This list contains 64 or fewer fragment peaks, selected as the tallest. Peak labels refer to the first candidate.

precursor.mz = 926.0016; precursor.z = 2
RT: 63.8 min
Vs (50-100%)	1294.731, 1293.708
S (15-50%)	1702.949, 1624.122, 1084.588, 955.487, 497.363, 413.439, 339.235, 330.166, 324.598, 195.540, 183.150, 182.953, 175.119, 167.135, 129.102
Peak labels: {"175.12": "y1", "955.49": "y7", "1293.71": "y10", "330.17": "b3"}
Top hit: ITDIDPLKYDLLFER
Certainty: fairly high
Molecular formula: C86H135N19O26; Calculated mass: 1849.9826 Da; Error: +3.3 ppm; Share of listed intensity explained: 32%; Backbone bonds with an ion: 4 of 14; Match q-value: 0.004; Protein match: DNA polymerase III subunit alpha (dnaE, P56157); Protein positions: 400-414; Taxon: Helicobacter pylori; Observed mass: 1849.989 Da; Residues the ladder does not order: I1-D3, I4-D5, P6-K8, Y9-E14

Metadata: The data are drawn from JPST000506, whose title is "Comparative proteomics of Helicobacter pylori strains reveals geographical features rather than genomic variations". Experimental condition: organism: Helicobacter pylori. Digestion was done with trypsin.